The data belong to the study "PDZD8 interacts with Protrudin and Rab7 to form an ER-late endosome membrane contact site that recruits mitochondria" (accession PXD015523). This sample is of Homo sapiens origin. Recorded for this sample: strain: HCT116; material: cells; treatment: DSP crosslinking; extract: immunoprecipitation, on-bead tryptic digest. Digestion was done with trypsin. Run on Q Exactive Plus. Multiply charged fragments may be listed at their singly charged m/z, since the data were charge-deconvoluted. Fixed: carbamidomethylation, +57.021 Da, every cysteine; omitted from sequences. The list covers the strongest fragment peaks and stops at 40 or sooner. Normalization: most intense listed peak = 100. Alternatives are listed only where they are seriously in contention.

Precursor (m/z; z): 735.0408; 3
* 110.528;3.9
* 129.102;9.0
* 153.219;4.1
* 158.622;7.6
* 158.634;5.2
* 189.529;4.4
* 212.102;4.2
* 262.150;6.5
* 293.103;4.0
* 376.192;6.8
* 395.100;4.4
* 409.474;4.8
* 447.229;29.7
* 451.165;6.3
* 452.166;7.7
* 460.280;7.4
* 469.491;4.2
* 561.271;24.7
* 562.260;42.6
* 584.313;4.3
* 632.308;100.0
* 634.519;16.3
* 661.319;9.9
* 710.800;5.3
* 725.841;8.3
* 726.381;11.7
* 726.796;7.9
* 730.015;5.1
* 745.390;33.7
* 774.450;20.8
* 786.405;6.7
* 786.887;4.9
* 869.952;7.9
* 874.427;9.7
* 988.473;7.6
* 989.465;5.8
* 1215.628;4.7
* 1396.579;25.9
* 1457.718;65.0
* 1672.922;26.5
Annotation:
129.10: b2++
212.10: int(PN)
262.15: y2
376.19: y3
447.23: y4
561.27: y5
632.31: y6
745.39: y7
774.45: b6
786.41: b13++
874.43: y8
988.47: y9
1215.63: b10
Peptide call: KKVW[Trp->Kynurenin]LDPNETNEIANANSR (prob. 85%); anything else (prob. 15%)
Mods: oxidation to kynurenine on W4; Theoretical neutral mass: 2202.1029 Da; Precursor error: -1.1 ppm; Share of listed intensity explained: 46%; Cleavages seen: 10 of 18; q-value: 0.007; Protein match: Large ribosomal subunit protein eL19 (RPL19, P84098); Protein positions: 20-38; Taxon: Homo sapiens